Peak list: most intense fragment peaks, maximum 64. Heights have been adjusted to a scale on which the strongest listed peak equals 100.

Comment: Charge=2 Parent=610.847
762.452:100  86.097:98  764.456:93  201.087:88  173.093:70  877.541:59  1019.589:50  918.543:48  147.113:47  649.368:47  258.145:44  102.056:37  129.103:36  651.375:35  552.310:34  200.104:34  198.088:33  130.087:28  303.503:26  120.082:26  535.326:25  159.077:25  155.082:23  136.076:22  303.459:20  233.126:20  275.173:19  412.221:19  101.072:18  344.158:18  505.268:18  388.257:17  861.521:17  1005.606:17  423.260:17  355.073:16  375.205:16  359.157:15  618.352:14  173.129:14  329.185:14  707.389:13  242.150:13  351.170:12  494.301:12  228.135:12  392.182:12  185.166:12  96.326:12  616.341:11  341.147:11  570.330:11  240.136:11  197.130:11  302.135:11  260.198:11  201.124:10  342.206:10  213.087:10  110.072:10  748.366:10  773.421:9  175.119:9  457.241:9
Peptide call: GSAQIIVEYLK
Confidence: 99%
Calculated mass: 1219.6812 Da; Explained intensity: 40%; Bonds covered: 8 of 10; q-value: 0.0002; Source protein: Mitotic spindle assembly checkpoint protein MAD2A (mad2, Q9VRQ2); Protein positions: 15-25; Protein's organism: Drosophila melanogaster; Precursor neutral mass: 1219.679 Da; Residues the ladder does not order: G1-A3
Fragment annotation: y1 (147.113) | y2 (260.198) | y3 (423.260) | y4 (552.310) | y5 (651.375) | y6 (764.456) | y7 (877.541) | y8 (1005.606) | b4 (344.158) | b5 (457.241) | b6 (570.330) | y1-H2O (129.103) | y1-NH3 (130.087) | y8-H2O++ (494.301) | b3-H2O (198.088) | int(IVE) (342.206) | int(VEY) (392.182) | int(IVEY) (505.268) | imm. L/I (86.097) | imm. Q (101.072) | imm. E (102.056) | imm. Y (136.076)

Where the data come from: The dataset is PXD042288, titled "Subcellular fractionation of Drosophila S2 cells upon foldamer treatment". The sample was taken from Drosophila melanogaster. Sample details: material: cultured cells; medium: Schneider's Drosophila medium; time: 48 h. Enzyme: trypsin. Measured on Q Exactive HF (HCD).